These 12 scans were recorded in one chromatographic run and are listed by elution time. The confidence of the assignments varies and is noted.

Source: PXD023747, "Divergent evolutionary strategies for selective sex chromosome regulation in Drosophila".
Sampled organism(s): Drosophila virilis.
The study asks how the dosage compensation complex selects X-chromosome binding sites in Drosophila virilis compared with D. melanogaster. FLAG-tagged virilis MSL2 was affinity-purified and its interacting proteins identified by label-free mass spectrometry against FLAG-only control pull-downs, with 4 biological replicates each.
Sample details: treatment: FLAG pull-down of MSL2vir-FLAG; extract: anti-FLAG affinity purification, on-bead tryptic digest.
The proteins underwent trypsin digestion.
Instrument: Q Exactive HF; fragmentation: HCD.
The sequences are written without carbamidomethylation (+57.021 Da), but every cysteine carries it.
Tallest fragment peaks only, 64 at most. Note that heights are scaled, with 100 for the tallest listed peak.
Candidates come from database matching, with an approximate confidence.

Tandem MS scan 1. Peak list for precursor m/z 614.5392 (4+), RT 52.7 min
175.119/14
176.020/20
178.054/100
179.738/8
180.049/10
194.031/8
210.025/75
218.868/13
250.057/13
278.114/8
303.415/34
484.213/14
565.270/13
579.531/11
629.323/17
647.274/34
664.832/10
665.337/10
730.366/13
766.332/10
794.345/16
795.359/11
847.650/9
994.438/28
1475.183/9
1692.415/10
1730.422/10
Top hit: RPDDYFAEMAKSDEHMQKVR via the M+2 peak
Chance of being right: 90%
Other contenders: nothing close
PTMs: none; Share of listed intensity explained: 32%; Cleavages seen: 8 of 19; Order taken from the database: R1-D4, A7-E8, S12-V19
Assignments:
175.119/14 "y1"
176.020/20 "unknown"
178.054/100 "unknown"
179.738/8 "unknown"
180.049/10 "unknown"
194.031/8 "unknown"
210.025/75 "unknown"
218.868/13 "unknown"
250.057/13 "unknown"
278.114/8 "unknown"
303.415/34 "unknown"
484.213/14 "b4"
565.270/13 "y9^2+"
579.531/11 "unknown"
629.323/17 "y10^2+"
647.274/34 "b5"
664.832/10 "y11^2+"
665.337/10 "y11^2+ isotope"
730.366/13 "y12^2+"
766.332/10 "unknown"
794.345/16 "b6"
795.359/11 "unknown"
847.650/9 "unknown"
994.438/28 "b8"
1475.183/9 "unknown"
1692.415/10 "unknown"
1730.422/10 "unknown"

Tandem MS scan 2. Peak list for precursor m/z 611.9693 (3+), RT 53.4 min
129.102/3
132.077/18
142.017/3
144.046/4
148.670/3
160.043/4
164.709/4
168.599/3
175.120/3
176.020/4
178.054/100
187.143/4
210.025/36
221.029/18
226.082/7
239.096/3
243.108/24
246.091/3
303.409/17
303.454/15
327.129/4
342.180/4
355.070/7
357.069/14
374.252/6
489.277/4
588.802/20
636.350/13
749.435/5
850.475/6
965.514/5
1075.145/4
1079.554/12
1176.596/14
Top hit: NQVAMNPNN(deam)TIFDAKR
Chance of being right: 90%
Other contenders: NQVAMNPN(deam)NTIFDAKR (5%)
Too few site-determining ions to place the modification firmly.
PTMs: deamidation on N9; Share of listed intensity explained: 32%; Cleavages seen: 11 of 15; Order taken from the database: N1-Q2, A4-N6, A14-K15
Assignments (first sequence):
129.102/3 "unknown"
132.077/18 "unknown"
142.017/3 "unknown"
144.046/4 "unknown"
148.670/3 "unknown"
160.043/4 "unknown"
164.709/4 "unknown"
168.599/3 "unknown"
175.120/3 "y1"
176.020/4 "unknown"
178.054/100 "unknown"
187.143/4 "unknown"
210.025/36 "unknown"
221.029/18 "unknown"
226.082/7 "b2-NH3"
239.096/3 "unknown"
243.108/24 "b2"
246.091/3 "unknown"
303.409/17 "unknown"
303.454/15 "unknown"
327.129/4 "internal-PNN(deam)"
342.180/4 "b3"
355.070/7 "unknown"
357.069/14 "unknown"
374.252/6 "y3"
489.277/4 "y4"
588.802/20 "y10^2+"
636.350/13 "y5"
749.435/5 "y6"
850.475/6 "y7"
965.514/5 "y8"
1075.145/4 "unknown"
1079.554/12 "y9"
1176.596/14 "y10"

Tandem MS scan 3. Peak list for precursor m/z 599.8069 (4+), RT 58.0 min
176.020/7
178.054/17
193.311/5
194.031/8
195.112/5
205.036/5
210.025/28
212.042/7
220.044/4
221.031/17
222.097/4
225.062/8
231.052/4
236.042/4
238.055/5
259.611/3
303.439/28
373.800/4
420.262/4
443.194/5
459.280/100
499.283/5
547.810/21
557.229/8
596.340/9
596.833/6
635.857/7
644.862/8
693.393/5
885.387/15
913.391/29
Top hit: MYSRDPYPPPPPPPPFLRDR via the M+1 peak
Chance of being right: 90%
Other contenders: nothing close
PTMs: none; Share of listed intensity explained: 22%; Cleavages seen: 6 of 19; Order taken from the database: M1-Y7, P13-R20
Assignments:
176.020/7 "unknown"
178.054/17 "unknown"
193.311/5 "unknown"
194.031/8 "unknown"
195.112/5 "unknown"
205.036/5 "unknown"
210.025/28 "unknown"
212.042/7 "unknown"
220.044/4 "unknown"
221.031/17 "unknown"
222.097/4 "unknown"
225.062/8 "unknown"
231.052/4 "unknown"
236.042/4 "unknown"
238.055/5 "unknown"
259.611/3 "unknown"
303.439/28 "unknown"
373.800/4 "unknown"
420.262/4 "unknown"
443.194/5 "unknown"
459.280/100 "unknown"
499.283/5 "y8^2+"
547.810/21 "y9^2+"
557.229/8 "unknown"
596.340/9 "y10^2+"
596.833/6 "unknown"
635.857/7 "y11-H2O^2+"
644.862/8 "y11^2+"
693.393/5 "y12^2+"
885.387/15 "unknown"
913.391/29 "b7"

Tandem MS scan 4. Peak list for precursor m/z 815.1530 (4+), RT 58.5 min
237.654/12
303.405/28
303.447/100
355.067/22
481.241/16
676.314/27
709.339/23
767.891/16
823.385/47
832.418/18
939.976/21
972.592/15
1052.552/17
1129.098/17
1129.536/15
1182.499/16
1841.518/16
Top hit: IRETKEVYEGEVTELTPVETENPMGGYGK via the M+2 peak
Chance of being right: 60%
Other contenders: nothing close
Assignments:
237.654/12 "unknown"
303.405/28 "unknown"
303.447/100 "unknown"
355.067/22 "unknown"
481.241/16 "y5"
676.314/27 "unknown"
709.339/23 "y7"
767.891/16 "b13^2+"
823.385/47 "y8"
832.418/18 "b14^2+"
939.976/21 "unknown"
972.592/15 "unknown"
1052.552/17 "unknown"
1129.098/17 "unknown"
1129.536/15 "unknown"
1182.499/16 "y11"
1841.518/16 "unknown"

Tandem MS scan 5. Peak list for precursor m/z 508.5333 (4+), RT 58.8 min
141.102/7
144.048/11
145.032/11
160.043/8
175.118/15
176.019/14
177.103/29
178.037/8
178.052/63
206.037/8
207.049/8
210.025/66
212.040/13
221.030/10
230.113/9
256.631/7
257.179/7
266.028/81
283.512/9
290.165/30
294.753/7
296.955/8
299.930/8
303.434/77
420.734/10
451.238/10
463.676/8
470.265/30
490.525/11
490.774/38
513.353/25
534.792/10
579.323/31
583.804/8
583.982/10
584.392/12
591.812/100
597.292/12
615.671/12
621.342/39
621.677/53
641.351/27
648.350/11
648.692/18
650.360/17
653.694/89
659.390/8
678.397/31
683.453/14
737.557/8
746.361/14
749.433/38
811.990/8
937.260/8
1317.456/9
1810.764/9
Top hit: APIRPDVVNEVHQLMRR via the M+1 peak
Chance of being right: 99%
Other contenders: nothing close
PTMs: none; Share of listed intensity explained: 44%; Cleavages seen: 9 of 16; Order taken from the database: I3-D6, H12-R16
Assignments:
141.102/7 "a2"
144.048/11 "unknown"
145.032/11 "unknown"
160.043/8 "unknown"
175.118/15 "y1"
176.019/14 "unknown"
177.103/29 "unknown"
178.037/8 "unknown"
178.052/63 "unknown"
206.037/8 "unknown"
207.049/8 "unknown"
210.025/66 "unknown"
212.040/13 "unknown"
221.030/10 "unknown"
230.113/9 "unknown"
256.631/7 "unknown"
257.179/7 "unknown"
266.028/81 "unknown"
283.512/9 "unknown"
290.165/30 "unknown"
294.753/7 "unknown"
296.955/8 "unknown"
299.930/8 "unknown"
303.434/77 "unknown"
420.734/10 "y6^2+"
451.238/10 "unknown"
463.676/8 "unknown"
470.265/30 "y7^2+"
490.525/11 "y16^4+"
490.774/38 "y16^4+ isotope"
513.353/25 "unknown"
534.792/10 "y8^2+"
579.323/31 "internal-PIRPD"
583.804/8 "unknown"
583.982/10 "unknown"
584.392/12 "unknown"
591.812/100 "y9^2+"
597.292/12 "unknown"
615.671/12 "unknown"
621.342/39 "y15^3+"
621.677/53 "y15^3+ isotope"
641.351/27 "y10^2+"
648.350/11 "unknown"
648.692/18 "unknown"
650.360/17 "b6"
653.694/89 "y16^3+"
659.390/8 "unknown"
678.397/31 "internal-PIRPDV"
683.453/14 "unknown"
737.557/8 "unknown"
746.361/14 "unknown"
749.433/38 "b7"
811.990/8 "unknown"
937.260/8 "unknown"
1317.456/9 "unknown"
1810.764/9 "unknown"

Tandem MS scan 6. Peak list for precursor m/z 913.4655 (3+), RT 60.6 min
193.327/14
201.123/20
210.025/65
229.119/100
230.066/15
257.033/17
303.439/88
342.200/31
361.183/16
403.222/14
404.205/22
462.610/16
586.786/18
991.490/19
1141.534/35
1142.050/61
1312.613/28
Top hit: VEIIANDQGNRITPSYVAFTADGER via the M+2 peak
Chance of being right: 90%
Other contenders: nothing close
PTMs: none; Share of listed intensity explained: 43%; Cleavages seen: 6 of 24; Order taken from the database: V1-E2, A5-D7, Q8-T13, P14-D22, G23-R25
Assignments:
193.327/14 "unknown"
201.123/20 "a2"
210.025/65 "unknown"
229.119/100 "b2"
230.066/15 "unknown"
257.033/17 "unknown"
303.439/88 "unknown"
342.200/31 "b3"
361.183/16 "y3"
403.222/14 "unknown"
404.205/22 "unknown"
462.610/16 "unknown"
586.786/18 "unknown"
991.490/19 "y18^2+"
1141.534/35 "y21^2+"
1142.050/61 "unknown"
1312.613/28 "y12"

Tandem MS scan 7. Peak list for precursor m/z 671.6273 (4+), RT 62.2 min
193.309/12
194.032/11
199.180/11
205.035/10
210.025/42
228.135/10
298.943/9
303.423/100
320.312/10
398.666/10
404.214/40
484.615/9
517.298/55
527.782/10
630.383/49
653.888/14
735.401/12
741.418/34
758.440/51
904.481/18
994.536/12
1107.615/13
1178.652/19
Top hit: LISHAGSLTNLAKYPASTVQILGAEK via the M+1 peak
Chance of being right: 90%
Other contenders: nothing close
PTMs: none; Share of listed intensity explained: 56%; Cleavages seen: 7 of 25; Order taken from the database: L1-N10, K13-V19, G23-K26
Assignments:
193.309/12 "unknown"
194.032/11 "unknown"
199.180/11 "a2"
205.035/10 "unknown"
210.025/42 "unknown"
228.135/10 "internal-NL"
298.943/9 "unknown"
303.423/100 "unknown"
320.312/10 "unknown"
398.666/10 "unknown"
404.214/40 "y4"
484.615/9 "unknown"
517.298/55 "y5"
527.782/10 "unknown"
630.383/49 "y6"
653.888/14 "unknown"
735.401/12 "unknown"
741.418/34 "y7-NH3"
758.440/51 "y7"
904.481/18 "b18-H2O^2+"
994.536/12 "b10"
1107.615/13 "b11"
1178.652/19 "b12"

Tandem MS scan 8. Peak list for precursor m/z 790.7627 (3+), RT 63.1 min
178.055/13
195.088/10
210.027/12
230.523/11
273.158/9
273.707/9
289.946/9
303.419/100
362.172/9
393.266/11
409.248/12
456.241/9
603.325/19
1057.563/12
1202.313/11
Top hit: GHPPTIPPNSTLVFDVELKAVH via the M+2 peak
Chance of being right: 60%
Other contenders: nothing close
Assignments:
178.055/13 "unknown"
195.088/10 "b2"
210.027/12 "unknown"
230.523/11 "unknown"
273.158/9 "unknown"
273.707/9 "unknown"
289.946/9 "unknown"
303.419/100 "unknown"
362.172/9 "unknown"
393.266/11 "unknown"
409.248/12 "unknown"
456.241/9 "b9^2+"
603.325/19 "b6"
1057.563/12 "y9"
1202.313/11 "unknown"

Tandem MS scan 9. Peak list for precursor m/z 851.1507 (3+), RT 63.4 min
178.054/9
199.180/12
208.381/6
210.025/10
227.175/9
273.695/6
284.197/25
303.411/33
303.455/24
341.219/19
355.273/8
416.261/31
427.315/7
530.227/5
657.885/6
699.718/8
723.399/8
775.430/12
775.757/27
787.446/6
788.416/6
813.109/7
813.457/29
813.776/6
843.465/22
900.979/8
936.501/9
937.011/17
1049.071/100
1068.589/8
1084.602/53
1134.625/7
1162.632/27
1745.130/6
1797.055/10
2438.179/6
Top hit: ILGVAPKADLEETGRVLSIGDGIAR via the M+1 peak
Chance of being right: 90%
Other contenders: nothing close
PTMs: none; Share of listed intensity explained: 57%; Cleavages seen: 10 of 24; Order taken from the database: P6-K7, L10-E12, T13-L17, S18-D21, G22-R25
Assignments:
178.054/9 "unknown"
199.180/12 "a2"
208.381/6 "unknown"
210.025/10 "unknown"
227.175/9 "b2"
273.695/6 "unknown"
284.197/25 "b3"
303.411/33 "unknown"
303.455/24 "unknown"
341.219/19 "internal-LGVA"
355.273/8 "unknown"
416.261/31 "y4"
427.315/7 "unknown"
530.227/5 "unknown"
657.885/6 "y13^2+"
699.718/8 "unknown"
723.399/8 "unknown"
775.430/12 "y23^3+"
775.757/27 "unknown"
787.446/6 "unknown"
788.416/6 "y8"
813.109/7 "unknown"
813.457/29 "unknown"
813.776/6 "unknown"
843.465/22 "y16^2+"
900.979/8 "y17^2+"
936.501/9 "y18^2+"
937.011/17 "unknown"
1049.071/100 "y20^2+"
1068.589/8 "unknown"
1084.602/53 "y21^2+"
1134.625/7 "unknown"
1162.632/27 "y23^2+"
1745.130/6 "unknown"
1797.055/10 "unknown"
2438.179/6 "unknown"

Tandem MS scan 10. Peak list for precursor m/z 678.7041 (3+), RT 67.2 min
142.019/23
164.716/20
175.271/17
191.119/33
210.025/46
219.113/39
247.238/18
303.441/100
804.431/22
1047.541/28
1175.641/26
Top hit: FALGAGEVIKGWDVGVVGMK via the M+1 peak
Chance of being right: 60%
Other contenders: nothing close
Assignments:
142.019/23 "unknown"
164.716/20 "unknown"
175.271/17 "unknown"
191.119/33 "a2"
210.025/46 "unknown"
219.113/39 "b2"
247.238/18 "unknown"
303.441/100 "unknown"
804.431/22 "y8"
1047.541/28 "y10"
1175.641/26 "y11"

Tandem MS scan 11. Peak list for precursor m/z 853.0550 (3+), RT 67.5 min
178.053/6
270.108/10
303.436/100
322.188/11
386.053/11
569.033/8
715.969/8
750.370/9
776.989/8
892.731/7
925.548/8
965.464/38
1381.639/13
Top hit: QGAGGAGGFGGGPFGPDGFSQNWQFR via the M+1 peak
Chance of being right: 60%
Other contenders: nothing close
Assignments:
178.053/6 "unknown"
270.108/10 "internal-GPD"
303.436/100 "unknown"
322.188/11 "y2"
386.053/11 "unknown"
569.033/8 "unknown"
715.969/8 "unknown"
750.370/9 "y5"
776.989/8 "unknown"
892.731/7 "unknown"
925.548/8 "unknown"
965.464/38 "y7"
1381.639/13 "y11"

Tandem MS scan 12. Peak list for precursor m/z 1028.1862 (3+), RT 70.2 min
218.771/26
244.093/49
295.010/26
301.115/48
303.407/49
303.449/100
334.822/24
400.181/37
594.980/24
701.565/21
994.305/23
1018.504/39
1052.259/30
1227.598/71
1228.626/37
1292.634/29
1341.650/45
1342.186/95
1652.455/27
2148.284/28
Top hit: NEGVVEFASLSDMKTAIEKLDDTELNGR via the M+1 peak
Chance of being right: 60%
Other contenders: nothing close
Assignments:
218.771/26 "unknown"
244.093/49 "b2"
295.010/26 "unknown"
301.115/48 "b3"
303.407/49 "unknown"
303.449/100 "unknown"
334.822/24 "unknown"
400.181/37 "b4"
594.980/24 "unknown"
701.565/21 "unknown"
994.305/23 "unknown"
1018.504/39 "y18^2+"
1052.259/30 "unknown"
1227.598/71 "y22^2+"
1228.626/37 "unknown"
1292.634/29 "unknown"
1341.650/45 "y24^2+"
1342.186/95 "unknown"
1652.455/27 "unknown"
2148.284/28 "unknown"